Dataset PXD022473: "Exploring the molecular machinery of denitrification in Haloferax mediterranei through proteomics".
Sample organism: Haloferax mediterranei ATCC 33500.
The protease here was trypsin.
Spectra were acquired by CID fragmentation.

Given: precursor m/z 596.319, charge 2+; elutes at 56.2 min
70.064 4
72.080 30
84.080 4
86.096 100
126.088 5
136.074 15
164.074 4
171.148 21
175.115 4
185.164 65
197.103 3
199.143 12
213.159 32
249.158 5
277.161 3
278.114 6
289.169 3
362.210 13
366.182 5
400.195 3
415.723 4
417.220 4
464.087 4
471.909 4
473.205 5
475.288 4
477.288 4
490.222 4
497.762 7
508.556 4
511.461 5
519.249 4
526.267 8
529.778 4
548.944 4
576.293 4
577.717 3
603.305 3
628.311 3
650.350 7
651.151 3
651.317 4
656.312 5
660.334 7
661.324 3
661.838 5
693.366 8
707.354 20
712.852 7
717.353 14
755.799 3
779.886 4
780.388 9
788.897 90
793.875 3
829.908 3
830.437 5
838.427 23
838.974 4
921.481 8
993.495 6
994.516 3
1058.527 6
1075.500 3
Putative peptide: VVYLGGLGEER 0.90
PTMs: none
Theoretical neutral mass: 1190.6295 Da
Matched intensity: 36%
Cleavages seen: 6 of 10
Protein: NAD-dependent epimerase/dehydratase family protein (nolA_2, I3R0T6)
Position in protein: 102-112
Order not fixed by the main ion series: G8-R11
Explained peaks:
70.064 4 ?
72.080 30 imm. V
84.080 4 ?
86.096 100 imm. L/I
126.088 5 ?
136.074 15 imm. Y
164.074 4 ?
171.148 21 a2
175.115 4 ?
185.164 65 ?
197.103 3 ?
199.143 12 b2
213.159 32 ?
249.158 5 ?
277.161 3 ?
278.114 6 ?
289.169 3 ?
362.210 13 b3
366.182 5 ?
400.195 3 ?
415.723 4 y8^2
417.220 4 ?
464.087 4 ?
471.909 4 ?
473.205 5 y4-17
475.288 4 b4
477.288 4 ?
490.222 4 y4
497.762 7 ?
508.556 4 ?
511.461 5 ?
519.249 4 ?
526.267 8 ?
529.778 4 ?
548.944 4 ?
576.293 4 ?
577.717 3 ?
603.305 3 y5
628.311 3 ?
650.350 7 ?
651.151 3 ?
651.317 4 ?
656.312 5 ?
660.334 7 y6
661.324 3 ?
661.838 5 ?
693.366 8 ?
707.354 20 ?
712.852 7 ?
717.353 14 y7
755.799 3 ?
779.886 4 ?
780.388 9 ?
788.897 90 ?
793.875 3 ?
829.908 3 ?
830.437 5 y8
838.427 23 ?
838.974 4 ?
921.481 8 ?
993.495 6 y9
994.516 3 ?
1058.527 6 ?
1075.500 3 ?